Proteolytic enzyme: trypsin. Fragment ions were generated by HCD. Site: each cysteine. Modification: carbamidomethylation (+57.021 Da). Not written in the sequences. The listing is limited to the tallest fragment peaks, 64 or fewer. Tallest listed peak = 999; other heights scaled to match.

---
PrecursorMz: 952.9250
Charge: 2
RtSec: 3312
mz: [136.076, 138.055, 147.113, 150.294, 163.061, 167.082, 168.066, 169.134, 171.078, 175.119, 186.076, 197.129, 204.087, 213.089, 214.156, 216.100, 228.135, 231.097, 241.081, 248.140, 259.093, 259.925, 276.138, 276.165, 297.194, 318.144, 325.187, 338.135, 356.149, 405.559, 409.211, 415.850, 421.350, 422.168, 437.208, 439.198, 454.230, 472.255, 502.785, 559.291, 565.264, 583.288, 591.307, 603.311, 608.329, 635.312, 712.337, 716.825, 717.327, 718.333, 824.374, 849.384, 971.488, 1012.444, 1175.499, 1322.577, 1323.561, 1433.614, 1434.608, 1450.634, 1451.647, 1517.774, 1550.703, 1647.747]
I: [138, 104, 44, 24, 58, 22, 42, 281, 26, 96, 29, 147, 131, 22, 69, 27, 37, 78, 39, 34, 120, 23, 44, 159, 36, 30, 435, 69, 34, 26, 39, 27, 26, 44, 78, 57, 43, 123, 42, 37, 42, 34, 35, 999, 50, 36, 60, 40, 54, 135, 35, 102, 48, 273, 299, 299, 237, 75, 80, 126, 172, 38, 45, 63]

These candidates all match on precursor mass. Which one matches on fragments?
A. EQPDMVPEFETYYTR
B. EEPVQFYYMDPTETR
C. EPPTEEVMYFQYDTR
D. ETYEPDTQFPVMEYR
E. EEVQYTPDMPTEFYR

Answer: B
b and y ions that find a matching peak: 6 for A, 11 for B, 2 for C, 2 for D and 2 for E.

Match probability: 99%
Assigned peaks:
immonium Y 136.076
internal-PV-28 169.134
y1 175.119
internal-PV 197.129
internal-DP 213.089
internal-VQ 228.135
a2 231.097
b2-18 241.081
b2 259.093
y2 276.165
internal-PVQ 325.187
b3-18 338.135
b3 356.149
b4-18 437.208
internal-QFY 439.198
internal-EPVQ 454.230
internal-PVQF 472.255
b5-18 565.264
y5 603.311
b6-18 712.337
y6 718.333
y7 849.384
y8 1012.444
y9 1175.499
y10 1322.577
y11-17 1433.614
y11-17 13C 1434.608
y11 1450.634
y11 13C 1451.647